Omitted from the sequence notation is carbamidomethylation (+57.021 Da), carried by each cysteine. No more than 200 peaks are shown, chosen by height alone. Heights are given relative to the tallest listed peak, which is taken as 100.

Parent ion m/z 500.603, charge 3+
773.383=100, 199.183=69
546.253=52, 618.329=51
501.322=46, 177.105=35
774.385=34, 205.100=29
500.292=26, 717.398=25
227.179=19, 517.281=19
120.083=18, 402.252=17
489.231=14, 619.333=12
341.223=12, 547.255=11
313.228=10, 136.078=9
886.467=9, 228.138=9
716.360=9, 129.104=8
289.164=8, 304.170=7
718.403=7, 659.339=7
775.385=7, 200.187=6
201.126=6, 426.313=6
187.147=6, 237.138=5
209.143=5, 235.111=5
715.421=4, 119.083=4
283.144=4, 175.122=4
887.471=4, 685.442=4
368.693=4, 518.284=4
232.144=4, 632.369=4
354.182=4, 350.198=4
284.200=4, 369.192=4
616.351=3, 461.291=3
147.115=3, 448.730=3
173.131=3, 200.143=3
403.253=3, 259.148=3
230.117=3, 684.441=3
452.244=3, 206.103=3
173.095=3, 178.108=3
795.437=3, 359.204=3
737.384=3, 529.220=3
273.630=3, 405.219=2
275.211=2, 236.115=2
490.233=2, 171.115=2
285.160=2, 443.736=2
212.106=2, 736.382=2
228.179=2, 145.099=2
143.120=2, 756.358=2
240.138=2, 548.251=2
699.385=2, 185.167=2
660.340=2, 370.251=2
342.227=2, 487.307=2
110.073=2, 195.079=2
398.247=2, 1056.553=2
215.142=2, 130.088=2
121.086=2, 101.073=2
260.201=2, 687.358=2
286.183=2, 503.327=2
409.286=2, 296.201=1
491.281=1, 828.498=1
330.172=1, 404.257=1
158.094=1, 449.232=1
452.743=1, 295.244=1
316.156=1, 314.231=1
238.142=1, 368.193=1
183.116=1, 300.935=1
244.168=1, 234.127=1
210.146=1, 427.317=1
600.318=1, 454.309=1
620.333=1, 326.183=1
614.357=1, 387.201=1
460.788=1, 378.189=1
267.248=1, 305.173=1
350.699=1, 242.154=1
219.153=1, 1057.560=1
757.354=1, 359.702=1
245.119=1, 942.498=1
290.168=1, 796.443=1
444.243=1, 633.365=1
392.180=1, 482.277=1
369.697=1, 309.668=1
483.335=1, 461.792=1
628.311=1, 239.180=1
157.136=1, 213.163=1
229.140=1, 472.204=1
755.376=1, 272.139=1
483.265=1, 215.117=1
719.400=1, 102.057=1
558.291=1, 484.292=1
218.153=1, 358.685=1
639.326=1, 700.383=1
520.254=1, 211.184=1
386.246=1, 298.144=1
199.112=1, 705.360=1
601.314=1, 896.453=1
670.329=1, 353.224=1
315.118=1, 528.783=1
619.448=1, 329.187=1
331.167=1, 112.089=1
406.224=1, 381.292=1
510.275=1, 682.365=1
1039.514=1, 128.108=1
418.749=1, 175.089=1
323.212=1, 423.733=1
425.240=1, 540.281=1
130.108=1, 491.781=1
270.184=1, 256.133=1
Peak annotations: 147.115 y1 +K, 275.211 y2 +K, 503.327 y4 +VE, 632.369 y5 +E, 795.437 y6 +Y, 1056.553 y8 +NF, 528.783 y8^2+, 230.117 b2 +TQ, 331.167 b3 +T, 558.291 b5 +LN, 129.104 y1-H2O, 130.088 y1-NH3, 386.246 y3-H2O, 614.357 y5-H2O, 212.106 b2-H2O, 540.281 b5-H2O, 687.358 b6-H2O, 101.073 imm Q, 102.057 imm E, 120.083 imm F, 136.078 imm Y, 121.086 imm F 13C, 130.108 y1-H2O 13C, 796.443 y6 13C, 1057.560 y8 13C
Top hit: TQTLNFYEVEKK, 90%
Modified residues: none | Elemental formula: C68H106N16O22 | Theoretical neutral mass: 1498.7668 Da | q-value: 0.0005 | Species: Brochothrix thermosphacta | Stretches of unproven order: T1-Q2, V9-E10
Probably mixed in: TAIVEGLAAR, charge 2, m/z 500.80; its peaks: 173.095 b2, 175.122 y1, 286.183 b3, 487.307 y5, 616.351 y6, 715.421 y7

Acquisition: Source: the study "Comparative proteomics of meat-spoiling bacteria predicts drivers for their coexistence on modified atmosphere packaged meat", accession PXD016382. Sample conditions: material: bacterial cells; medium: meat simulation medium; time: exponential growth phase. enzyme=trypsin. Instrument used: Q Exactive HF-X. Fragmentation used: HCD.